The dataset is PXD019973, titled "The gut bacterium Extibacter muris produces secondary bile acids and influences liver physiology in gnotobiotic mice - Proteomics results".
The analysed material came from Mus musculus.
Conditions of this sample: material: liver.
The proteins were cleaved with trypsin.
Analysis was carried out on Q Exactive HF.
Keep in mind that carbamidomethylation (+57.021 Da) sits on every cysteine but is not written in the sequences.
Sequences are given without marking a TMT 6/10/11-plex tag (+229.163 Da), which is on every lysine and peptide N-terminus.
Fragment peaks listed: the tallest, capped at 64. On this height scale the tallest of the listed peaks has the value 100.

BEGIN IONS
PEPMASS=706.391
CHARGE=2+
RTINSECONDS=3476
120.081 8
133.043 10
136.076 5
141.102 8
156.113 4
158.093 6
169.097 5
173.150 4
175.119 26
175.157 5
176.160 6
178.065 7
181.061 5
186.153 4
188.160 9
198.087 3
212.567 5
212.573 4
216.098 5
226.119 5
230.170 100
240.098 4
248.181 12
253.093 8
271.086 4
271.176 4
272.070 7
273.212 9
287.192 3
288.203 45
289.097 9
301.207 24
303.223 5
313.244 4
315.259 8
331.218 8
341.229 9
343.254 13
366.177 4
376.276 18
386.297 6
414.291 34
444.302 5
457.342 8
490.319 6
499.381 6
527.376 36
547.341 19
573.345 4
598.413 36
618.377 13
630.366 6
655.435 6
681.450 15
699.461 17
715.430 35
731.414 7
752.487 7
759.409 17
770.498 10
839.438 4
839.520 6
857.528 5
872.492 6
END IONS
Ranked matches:
  TLEGELHDLR (0.99)
Mods: only the fixed ones
Formula: C58[13C]4H103N16[15N]O20
Calculated monoisotopic mass: 1410.7670 Da
Intensity explained: 33%
Backbone bonds with an ion: 8 of 9
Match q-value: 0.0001
Protein match: Prelamin-A/C (Lmna, P48678)
Observed mass: 1410.767 Da
Peak assignments:
175.119,y1
288.203,y2
839.438,y7
331.218,b1
444.302,b2
573.345,b3
630.366,b4
759.409,b5
872.492,b6
158.093,y1-NH3
271.176,y2-NH3
303.223,a1
731.414,a5
230.170,whole tag